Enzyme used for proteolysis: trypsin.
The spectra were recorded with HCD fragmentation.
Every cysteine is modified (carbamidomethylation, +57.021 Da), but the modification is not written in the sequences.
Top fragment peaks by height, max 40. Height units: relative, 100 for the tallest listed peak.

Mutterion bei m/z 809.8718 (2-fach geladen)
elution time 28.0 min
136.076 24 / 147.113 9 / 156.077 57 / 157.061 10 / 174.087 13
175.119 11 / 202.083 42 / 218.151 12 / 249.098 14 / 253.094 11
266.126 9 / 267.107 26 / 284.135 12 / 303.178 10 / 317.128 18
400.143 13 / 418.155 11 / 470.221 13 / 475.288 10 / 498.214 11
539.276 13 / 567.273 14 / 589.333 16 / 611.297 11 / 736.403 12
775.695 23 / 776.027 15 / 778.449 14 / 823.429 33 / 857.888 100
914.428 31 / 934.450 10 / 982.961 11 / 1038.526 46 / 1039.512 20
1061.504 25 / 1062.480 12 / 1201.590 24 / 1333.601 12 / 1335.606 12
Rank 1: NSSEYSQSFNGSIAK
Confidence: 99%
Next best: n/a
Modified residues: none | Elemental formula: C68H103N19O27 | Monoisotopic mass: 1617.7271 Da | Share of listed intensity explained: 34% | Cleavages seen: 9 of 14 | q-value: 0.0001 | Measured neutral mass: 1617.729 Da | Order not fixed by the main ion series: N1-S2, S3-E4, S6-Q7, G11-I13
Marked peaks:
136.076,imm(Y)
147.113,y1
174.087,a2
202.083,b2
218.151,y2
400.143,b4-H2O
418.155,b4
475.288,y5
589.333,y6
736.403,y7
823.429,y8
1038.526,y10
1201.590,y11